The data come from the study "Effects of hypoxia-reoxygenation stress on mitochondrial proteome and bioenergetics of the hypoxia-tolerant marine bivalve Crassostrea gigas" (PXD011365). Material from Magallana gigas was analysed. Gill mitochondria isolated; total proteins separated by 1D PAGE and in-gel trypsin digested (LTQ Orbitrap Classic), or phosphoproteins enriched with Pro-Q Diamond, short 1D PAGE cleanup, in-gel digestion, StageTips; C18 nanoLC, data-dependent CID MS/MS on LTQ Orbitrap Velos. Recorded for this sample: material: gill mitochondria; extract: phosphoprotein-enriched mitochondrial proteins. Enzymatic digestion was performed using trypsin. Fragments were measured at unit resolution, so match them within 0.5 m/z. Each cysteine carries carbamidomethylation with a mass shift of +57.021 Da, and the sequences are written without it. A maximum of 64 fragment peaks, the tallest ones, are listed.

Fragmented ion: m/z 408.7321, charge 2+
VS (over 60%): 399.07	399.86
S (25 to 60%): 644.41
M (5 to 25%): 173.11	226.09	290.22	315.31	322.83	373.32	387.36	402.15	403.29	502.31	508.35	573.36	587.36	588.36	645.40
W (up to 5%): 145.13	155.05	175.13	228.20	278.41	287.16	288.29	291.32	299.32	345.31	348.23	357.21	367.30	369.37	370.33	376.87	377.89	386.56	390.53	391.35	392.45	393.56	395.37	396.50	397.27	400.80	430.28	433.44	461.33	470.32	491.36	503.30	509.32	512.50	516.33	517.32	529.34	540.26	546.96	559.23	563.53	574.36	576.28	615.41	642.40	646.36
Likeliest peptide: ATAADVLR, firm, 99%
Modified residues: none
Chemical formula: C34H61N11O12
Error: -0.6 ppm
Share of listed intensity explained: 51%
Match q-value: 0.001
Order not fixed by the main ion series: A1-T2
Ion assignments:
mz,ion
145.13,a(2)
155.05,b(2)-H2O
173.11,b(2)
175.13,y(1)
226.09,b(3)-H2O
288.29,y(2)
387.36,y(3)
399.86,precursor-H2O++
402.15,a(5)
430.28,b(5)
502.31,y(4)
503.30,y(4) 13C
529.34,b(6)
573.36,y(5)
574.36,y(5) 13C
642.40,b(7)
644.41,y(6)
645.40,y(6) 13C